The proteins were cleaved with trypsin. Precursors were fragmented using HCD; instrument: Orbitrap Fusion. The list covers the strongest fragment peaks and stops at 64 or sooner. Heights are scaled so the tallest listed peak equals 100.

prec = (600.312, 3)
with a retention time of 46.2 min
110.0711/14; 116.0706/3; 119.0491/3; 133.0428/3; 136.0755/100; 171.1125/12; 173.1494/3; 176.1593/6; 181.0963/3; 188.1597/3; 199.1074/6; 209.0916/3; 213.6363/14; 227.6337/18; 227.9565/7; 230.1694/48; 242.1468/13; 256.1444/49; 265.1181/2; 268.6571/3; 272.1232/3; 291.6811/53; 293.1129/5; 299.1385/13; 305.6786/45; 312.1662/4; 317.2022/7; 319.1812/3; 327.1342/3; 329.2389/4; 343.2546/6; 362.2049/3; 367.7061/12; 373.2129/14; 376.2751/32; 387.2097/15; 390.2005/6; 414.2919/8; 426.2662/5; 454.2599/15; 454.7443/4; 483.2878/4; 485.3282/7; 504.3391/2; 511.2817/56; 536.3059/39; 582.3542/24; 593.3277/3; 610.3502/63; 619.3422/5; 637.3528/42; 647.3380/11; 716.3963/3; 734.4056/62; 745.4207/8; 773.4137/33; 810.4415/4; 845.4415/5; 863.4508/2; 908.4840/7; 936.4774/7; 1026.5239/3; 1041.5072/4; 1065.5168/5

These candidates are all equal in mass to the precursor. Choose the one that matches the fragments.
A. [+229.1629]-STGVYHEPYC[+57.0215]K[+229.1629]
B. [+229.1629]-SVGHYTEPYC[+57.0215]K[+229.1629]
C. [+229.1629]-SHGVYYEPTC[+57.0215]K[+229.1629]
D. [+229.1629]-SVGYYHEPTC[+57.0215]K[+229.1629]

C.

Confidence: almost certain, 99%
Fragment ions: 136.0755 immonium Y; 610.3502 b4; 734.4056 y4; 511.2817 b3; 256.1444 b3²⁺; 230.1694 cleaved tag; 305.6786 b4²⁺; 637.3528 y3; 536.3059 y2; 773.4137 b5; 376.2751 y1; 582.3542 a4; 227.6337 b2²⁺; 454.2599 b2; 387.2097 b5²⁺; 110.0711 immonium H; 299.1385 int YY-CO; 367.7061 y4²⁺; 171.1125 int PT-CO; 745.4207 a5; 317.2022 b1; 936.4774 b6; 908.4840 a6; 199.1074 int PT; 845.4415 y5-H2O; 426.2662 a2; 1065.5168 b7; 619.3422 y3-H2O; 293.1129 int YE; 483.2878 a3; 181.0963 int PT-H2O; 327.1342 int YY; 133.0428 immonium C(cam); 716.3963 y4-H2O; 319.1812 y3²⁺; 268.6571 y2²⁺; 265.1181 int YE-CO; 863.4508 y5